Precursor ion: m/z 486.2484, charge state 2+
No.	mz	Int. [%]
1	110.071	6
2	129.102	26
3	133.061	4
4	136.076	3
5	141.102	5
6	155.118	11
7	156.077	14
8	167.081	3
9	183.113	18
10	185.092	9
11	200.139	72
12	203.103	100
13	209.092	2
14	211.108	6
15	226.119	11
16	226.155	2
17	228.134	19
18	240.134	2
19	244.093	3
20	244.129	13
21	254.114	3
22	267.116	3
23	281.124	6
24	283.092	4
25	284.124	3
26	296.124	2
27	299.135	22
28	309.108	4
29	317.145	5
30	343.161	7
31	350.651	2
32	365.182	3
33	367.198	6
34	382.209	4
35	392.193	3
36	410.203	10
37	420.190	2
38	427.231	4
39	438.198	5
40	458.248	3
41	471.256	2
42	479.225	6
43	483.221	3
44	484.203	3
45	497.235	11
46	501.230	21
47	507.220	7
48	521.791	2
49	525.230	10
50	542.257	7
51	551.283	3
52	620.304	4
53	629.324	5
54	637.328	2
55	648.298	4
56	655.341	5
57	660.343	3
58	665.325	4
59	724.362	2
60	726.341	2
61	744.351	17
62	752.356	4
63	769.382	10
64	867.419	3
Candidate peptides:
1. NLDKPSNPS, 0.90
Modified residues: none | Chemical formula: C40H66N12O16 | Theoretical neutral mass: 970.4720 Da | Mass error: +10.6 ppm | Matched intensity: 59% | Bond coverage: 5 of 8 | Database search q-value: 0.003 | Organism: Caenorhabditis elegans
Fragment ions:
ion	m/z
y2	203.10
y3	317.15
y5	501.23
y6	629.32
y7	744.35
b2	228.13
b3	343.16
b4	471.26
b6	655.34
b7	769.38
y2-H2O	185.09
y3-H2O	299.14
y5-H2O	483.22
y5-NH3	484.20
y7-H2O	726.34
b2-NH3	211.11
b5-NH3	551.28
b6-H2O	637.33
b7-NH3	752.36
a2	200.14
internal-KP	226.16
internal-DK	244.13
internal-KPSN	427.23

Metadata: The material is from Caenorhabditis elegans. Protease used: chymotrypsin.